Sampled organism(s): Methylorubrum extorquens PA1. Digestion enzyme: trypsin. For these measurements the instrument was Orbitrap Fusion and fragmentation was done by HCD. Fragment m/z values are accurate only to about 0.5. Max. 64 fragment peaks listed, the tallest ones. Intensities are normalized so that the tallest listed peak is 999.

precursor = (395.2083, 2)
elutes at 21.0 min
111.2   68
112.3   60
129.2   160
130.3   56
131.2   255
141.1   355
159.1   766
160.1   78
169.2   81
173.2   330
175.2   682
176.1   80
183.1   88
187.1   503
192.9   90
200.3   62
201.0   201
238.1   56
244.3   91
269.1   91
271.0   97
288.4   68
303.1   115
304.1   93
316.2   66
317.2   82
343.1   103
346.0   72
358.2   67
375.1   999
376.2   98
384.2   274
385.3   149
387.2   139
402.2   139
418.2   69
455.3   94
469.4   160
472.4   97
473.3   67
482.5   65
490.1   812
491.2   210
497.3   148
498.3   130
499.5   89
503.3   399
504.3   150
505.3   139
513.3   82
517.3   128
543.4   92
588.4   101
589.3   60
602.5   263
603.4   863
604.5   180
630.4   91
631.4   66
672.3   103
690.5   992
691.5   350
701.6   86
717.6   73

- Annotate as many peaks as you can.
  a2 159.1
b2-H2O 169.2
y1 175.2
b2 187.1
y6(2+) 346.0
y3-NH3 358.2
y3 375.1
y3 13C 376.2
y4 490.1
y4 13C 491.2
y5 603.4
y5 13C 604.5
y6-H2O 672.3
y6 690.5
y6 13C 691.5

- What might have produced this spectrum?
  VSLDAER (very high, 99%)

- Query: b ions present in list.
  b2.

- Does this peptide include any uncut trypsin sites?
  No missed cleavages.

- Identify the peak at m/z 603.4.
  That's y5 at m/z 603.4, in other words the last 5 residues (LDAER), charge 1+.

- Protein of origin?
  Acyl CoA:acetate/3-ketoacid CoA transferase (KEC54_11815, A0A1P8QV87), residues 527 to 533 (other genes whose proteins hold it: 1).